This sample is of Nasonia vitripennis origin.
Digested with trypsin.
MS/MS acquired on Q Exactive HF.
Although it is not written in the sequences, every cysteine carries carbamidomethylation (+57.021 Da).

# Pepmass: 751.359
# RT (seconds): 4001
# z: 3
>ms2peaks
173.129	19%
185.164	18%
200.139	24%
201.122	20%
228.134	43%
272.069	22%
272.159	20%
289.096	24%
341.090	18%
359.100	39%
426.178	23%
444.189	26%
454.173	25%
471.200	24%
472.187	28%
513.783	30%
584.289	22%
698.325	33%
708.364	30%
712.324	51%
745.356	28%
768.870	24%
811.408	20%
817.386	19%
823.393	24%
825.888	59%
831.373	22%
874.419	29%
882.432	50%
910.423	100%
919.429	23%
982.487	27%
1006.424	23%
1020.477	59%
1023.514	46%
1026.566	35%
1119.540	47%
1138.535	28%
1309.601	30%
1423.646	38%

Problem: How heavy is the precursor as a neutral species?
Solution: Applying (m/z − 1.00728) × 3 yields 2251.055 Da.

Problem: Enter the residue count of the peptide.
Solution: The peptide has 19 residues.

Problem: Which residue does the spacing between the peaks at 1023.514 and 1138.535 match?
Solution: The step is 115.021; aspartate (D) has residue mass 115.027 and matches it.

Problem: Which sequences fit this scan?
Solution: QCSIININGNDISDEFREK
Chance of being right: 99%

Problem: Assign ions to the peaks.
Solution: {"y5": 708.36, "y6": 823.39, "y7": 910.42, "y8": 1023.51, "y9": 1138.54, "y11": 1309.60, "y12": 1423.65, "y12^2": 712.32, "y13^2": 768.87, "y14^2": 825.89, "y15^2": 882.43, "y17^2": 982.49, "b2": 289.10, "b2-NH3": 272.07, "b3-NH3": 359.10, "b4-H2O": 471.20, "b4-NH3": 472.19, "b5-H2O": 584.29, "b6-H2O": 698.33, "b7-H2O": 811.41, "p-H2O^3": 745.36, "int. SI-CO": 173.13, "int. IN-CO": 200.14, "int. SI": 201.12, "int. IN": 228.13}